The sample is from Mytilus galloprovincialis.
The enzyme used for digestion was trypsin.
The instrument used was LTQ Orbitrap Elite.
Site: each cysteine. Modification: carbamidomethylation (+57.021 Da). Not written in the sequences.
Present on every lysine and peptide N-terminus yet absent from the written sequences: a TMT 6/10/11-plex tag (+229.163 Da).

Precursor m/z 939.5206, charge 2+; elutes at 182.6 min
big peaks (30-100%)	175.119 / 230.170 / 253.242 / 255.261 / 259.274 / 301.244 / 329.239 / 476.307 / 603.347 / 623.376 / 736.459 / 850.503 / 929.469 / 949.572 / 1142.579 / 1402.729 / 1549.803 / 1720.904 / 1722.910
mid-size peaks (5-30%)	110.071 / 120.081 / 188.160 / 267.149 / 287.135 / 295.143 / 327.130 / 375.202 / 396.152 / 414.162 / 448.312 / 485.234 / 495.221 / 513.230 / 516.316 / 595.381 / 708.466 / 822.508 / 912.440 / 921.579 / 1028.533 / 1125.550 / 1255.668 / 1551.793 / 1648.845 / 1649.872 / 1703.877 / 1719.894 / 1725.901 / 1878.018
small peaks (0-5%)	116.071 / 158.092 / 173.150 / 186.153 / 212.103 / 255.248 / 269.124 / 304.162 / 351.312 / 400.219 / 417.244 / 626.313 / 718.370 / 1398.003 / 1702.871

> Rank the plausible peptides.
VFFLNVPNDSVIER - very strong, 99%

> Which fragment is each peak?
230.170 = intact tag, 603.347 = y5, 850.503 = b5, 929.469 = y8, 329.239 = b1, 1549.803 = y13, 623.376 = b3, 301.244 = a1, 476.307 = b2, 1402.729 = y12, 1142.579 = y10, 175.119 = y1, 949.572 = b6, 736.459 = b4, 1255.668 = y11, 1028.533 = y9, 327.130 = PND internal, 595.381 = a3, 912.440 = y8-17, 822.508 = a5, 414.162 = PNDS internal, 921.579 = a6, 513.230 = PNDSV internal, 295.143 = FF internal, 448.312 = a2, 708.466 = a4, 120.081 = immonium F, 1125.550 = y10-17, 287.135 = y2-17, 375.202 = FLN internal, 267.149 = FF-28 internal, 516.316 = y4, 304.162 = y2, 718.370 = y6, 158.092 = y1-17, 212.103 = PN internal, 417.244 = y3, 400.219 = y3-17, 626.313 = PNDSVI internal

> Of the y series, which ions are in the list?
y1, y2, y3, y4, y5, y6, y8, y9, y10, y11, y12 and y13.

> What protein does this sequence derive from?
Adenylate kinase (MGAL_10B092028, A0A8B6H7L7), residues 375 to 388.